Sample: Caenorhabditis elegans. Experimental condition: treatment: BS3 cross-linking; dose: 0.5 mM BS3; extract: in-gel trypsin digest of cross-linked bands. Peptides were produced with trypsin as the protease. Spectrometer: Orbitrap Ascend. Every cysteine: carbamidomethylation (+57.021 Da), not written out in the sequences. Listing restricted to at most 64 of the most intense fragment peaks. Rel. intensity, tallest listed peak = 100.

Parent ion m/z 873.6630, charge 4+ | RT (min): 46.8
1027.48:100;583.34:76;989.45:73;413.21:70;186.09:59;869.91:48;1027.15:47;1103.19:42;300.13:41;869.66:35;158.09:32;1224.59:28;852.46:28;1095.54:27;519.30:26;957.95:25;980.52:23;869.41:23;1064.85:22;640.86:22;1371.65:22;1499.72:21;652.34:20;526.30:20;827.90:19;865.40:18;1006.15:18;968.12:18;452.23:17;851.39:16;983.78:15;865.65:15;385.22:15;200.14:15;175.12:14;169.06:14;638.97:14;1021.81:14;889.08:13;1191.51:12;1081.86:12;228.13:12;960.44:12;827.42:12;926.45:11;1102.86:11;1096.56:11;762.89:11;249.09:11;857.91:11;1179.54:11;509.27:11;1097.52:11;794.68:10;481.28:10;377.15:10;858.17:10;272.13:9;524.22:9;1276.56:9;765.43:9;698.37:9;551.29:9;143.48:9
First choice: NANLISTDIAVDNDVNM[+15.9949]EEDDKPGPSRPATVR plus a sodium ion in place of a proton (+21.982 Da), site not determined 0.90
Protein: Condensin complex subunit capg-1 (capg-1, G5EFJ4)
Residues: 1055-1086
Species: Caenorhabditis elegans
Precursor neutral mass: 3490.623 Da
Peak labels:
158.09	a2
169.06	b2-NH3
175.12	y1
186.09	b2
200.14	internal NL-CO
228.13	internal NL
272.13	a3
300.13	b3
385.22	y7-NH3²⁺
413.21	b4
509.27	b5-NH3
519.30	y10²⁺
526.30	b5
583.34	y11²⁺
638.97	y17³⁺
640.86	y12²⁺
698.37	y13²⁺
762.89	y14²⁺
827.42	y15²⁺
851.39	b8
869.41	prec-NH3⁴⁺
869.66	prec-NH3⁴⁺ iso1
869.91	prec-NH3⁴⁺ iso2
957.95	y17²⁺
960.44	y26³⁺
983.78	b27³⁺
989.45	y27³⁺
1027.15	y28³⁺
1027.48	y28³⁺ iso1
1064.85	y29³⁺
1102.86	y30³⁺
1103.19	y30³⁺ iso1
1179.54	y21²⁺
1276.56	b23²⁺